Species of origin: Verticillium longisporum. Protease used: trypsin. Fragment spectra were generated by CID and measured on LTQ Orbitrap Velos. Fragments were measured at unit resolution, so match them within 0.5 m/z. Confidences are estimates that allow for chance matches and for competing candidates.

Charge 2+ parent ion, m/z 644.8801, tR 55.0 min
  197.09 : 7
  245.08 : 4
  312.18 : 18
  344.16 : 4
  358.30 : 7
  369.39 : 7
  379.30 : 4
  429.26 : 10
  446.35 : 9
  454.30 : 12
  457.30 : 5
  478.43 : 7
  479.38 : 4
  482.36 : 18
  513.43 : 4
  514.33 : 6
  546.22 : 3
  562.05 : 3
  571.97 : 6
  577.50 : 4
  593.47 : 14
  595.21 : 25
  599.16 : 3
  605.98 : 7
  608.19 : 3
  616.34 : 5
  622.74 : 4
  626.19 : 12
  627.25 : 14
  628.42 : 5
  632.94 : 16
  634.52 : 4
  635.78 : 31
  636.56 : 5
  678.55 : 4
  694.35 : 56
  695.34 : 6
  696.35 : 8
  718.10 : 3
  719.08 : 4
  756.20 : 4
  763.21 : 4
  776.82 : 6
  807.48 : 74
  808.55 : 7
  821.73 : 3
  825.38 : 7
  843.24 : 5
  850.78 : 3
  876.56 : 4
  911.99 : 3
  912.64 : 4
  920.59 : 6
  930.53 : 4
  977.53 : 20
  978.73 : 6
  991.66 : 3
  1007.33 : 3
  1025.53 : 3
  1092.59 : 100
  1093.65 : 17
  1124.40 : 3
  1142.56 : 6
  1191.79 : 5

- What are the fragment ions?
  446.35 y4
593.47 y5
694.35 y6
807.48 y7
920.59 y8
977.53 y9
1092.59 y10
1191.79 y11
197.09 b2
312.18 b3
482.36 b5
595.21 b6
696.35 b7
930.53 b9
1142.56 b11
429.26 y4-NH3
825.38 b8-H2O
1025.53 b10-H2O
454.30 a5
635.78 precursor-H2O++
695.34 y6 isotope
808.55 y7 isotope
978.73 y9 isotope
1093.65 y10 isotope

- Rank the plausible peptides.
  PVDGLLTFSIVK
Assignment confidence: 0.99

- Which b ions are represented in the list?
  b2, b3, b5, b6, b7, b9 and b11.

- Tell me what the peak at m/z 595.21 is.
  m/z 595.21 is identified as b6, representing the first 6 residues (PVDGLL), charge 1+.